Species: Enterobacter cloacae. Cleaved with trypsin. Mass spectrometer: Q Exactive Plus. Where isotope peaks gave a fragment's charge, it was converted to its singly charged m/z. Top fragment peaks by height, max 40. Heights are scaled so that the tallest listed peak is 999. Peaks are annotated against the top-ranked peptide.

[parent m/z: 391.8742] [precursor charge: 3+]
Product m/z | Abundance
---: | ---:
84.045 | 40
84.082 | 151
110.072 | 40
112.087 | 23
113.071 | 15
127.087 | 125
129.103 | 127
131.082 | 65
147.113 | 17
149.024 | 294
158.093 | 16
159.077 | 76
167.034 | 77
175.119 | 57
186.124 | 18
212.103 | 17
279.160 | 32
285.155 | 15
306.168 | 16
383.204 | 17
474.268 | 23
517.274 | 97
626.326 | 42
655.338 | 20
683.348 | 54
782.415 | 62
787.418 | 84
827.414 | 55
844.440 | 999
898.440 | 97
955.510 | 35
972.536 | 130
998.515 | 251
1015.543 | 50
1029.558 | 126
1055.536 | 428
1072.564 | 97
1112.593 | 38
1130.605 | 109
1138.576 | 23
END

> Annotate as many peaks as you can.
112.087 = imm. R-NH3, 131.082 = a2, 158.093 = y1-NH3, 159.077 = b2, 175.119 = y1, 517.274 = y5, 787.418 = y8, 827.414 = y9-NH3, 844.440 = y9, 998.515 = y10-NH3, 1015.543 = y10, 1055.536 = y11-NH3, 1072.564 = y11

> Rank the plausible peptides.
TGK[Carbamyl]GGGRPASSR, probability 0.90

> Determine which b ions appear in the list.
b2.

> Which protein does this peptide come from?
Methyltransferase (rlmB_1, A0A144EYM1), residues 32 to 43 (shared; other genes: 7).

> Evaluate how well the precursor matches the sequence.
-0.2 ppm, based on a calculated m/z of 391.8743.